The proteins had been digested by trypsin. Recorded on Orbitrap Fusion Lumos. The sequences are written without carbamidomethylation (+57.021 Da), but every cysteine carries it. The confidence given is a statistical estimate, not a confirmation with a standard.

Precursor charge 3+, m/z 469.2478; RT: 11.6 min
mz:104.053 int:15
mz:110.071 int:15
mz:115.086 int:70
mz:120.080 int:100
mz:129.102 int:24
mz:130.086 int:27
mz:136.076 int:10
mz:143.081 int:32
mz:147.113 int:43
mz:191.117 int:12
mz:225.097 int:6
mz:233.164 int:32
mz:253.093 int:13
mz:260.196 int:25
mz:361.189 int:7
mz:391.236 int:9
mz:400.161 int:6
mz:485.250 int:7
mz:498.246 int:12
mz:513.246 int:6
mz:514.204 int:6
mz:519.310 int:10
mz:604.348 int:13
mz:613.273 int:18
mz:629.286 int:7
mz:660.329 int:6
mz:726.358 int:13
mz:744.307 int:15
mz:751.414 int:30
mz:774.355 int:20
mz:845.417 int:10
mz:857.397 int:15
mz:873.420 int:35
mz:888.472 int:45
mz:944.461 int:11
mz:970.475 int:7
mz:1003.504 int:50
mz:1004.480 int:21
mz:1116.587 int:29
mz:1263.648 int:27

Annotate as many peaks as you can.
{"104.053": "imm M", "110.071": "imm H", "115.086": "a2", "120.080": "imm F", "129.102": "y1-18", "130.086": "y1-17", "143.081": "b2", "147.113": "y1", "225.097": "internal DH-28", "253.093": "internal DH", "260.196": "y2", "361.189": "internal FNV", "391.236": "y3", "400.161": "internal DHF", "498.246": "internal HFNV", "513.246": "internal FIDH", "514.204": "internal DHFN", "604.348": "y5", "751.414": "y6", "888.472": "y7", "1003.504": "y8", "1116.587": "y9", "1263.648": "y10"}

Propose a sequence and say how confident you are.
AAFIDHFNVMIK
Assignment confidence: confident

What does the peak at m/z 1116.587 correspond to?
That peak, m/z 1116.587, is y9: the last 9 residues (IDHFNVMIK), charge 1+.

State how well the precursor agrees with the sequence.
The expected m/z is 469.2481, making the error -0.6 ppm.